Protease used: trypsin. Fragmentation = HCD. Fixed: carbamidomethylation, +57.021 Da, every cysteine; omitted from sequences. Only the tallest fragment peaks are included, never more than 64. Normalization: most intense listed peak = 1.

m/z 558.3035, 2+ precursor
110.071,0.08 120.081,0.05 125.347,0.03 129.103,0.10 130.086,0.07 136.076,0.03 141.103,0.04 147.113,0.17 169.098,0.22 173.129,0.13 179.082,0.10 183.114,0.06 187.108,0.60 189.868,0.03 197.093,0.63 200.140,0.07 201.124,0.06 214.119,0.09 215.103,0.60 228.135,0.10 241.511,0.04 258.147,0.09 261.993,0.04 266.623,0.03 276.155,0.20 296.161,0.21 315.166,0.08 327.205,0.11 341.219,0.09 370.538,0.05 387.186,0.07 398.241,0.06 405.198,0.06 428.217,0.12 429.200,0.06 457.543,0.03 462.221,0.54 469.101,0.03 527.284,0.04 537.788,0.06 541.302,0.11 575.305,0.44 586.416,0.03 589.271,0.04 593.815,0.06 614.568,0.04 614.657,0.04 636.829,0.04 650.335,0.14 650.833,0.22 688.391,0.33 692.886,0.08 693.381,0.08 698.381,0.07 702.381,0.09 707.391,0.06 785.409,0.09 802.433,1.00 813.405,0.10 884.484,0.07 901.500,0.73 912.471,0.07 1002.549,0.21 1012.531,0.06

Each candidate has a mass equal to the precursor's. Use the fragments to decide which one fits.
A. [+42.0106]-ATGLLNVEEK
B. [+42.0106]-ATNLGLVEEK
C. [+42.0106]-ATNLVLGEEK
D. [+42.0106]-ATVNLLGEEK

The answer is D.

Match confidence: near certain, 99%
Peak annotations: {"y1-H2O": 129.103, "y1-NH3": 130.086, "y1": 147.113, "int. TV-CO": 173.129, "int. TV-H2O": 183.114, "a2": 187.108, "b2-H2O": 197.093, "int. NL-CO": 200.140, "int. TV": 201.124, "int. VN": 214.119, "b2": 215.103, "int. NL": 228.135, "y2-H2O": 258.147, "y2": 276.155, "b3-H2O": 296.161, "int. TVN": 315.166, "int. VNL": 327.205, "int. NLL": 341.219, "y3-H2O": 387.186, "int. NLLG": 398.241, "y3": 405.198, "b4": 428.217, "int. LGEE": 429.200, "y4": 462.221, "b5": 541.302, "y5": 575.305, "y6": 688.391, "y7-NH3": 785.409, "y7": 802.433, "y8-NH3": 884.484, "y8": 901.500, "y9": 1002.549}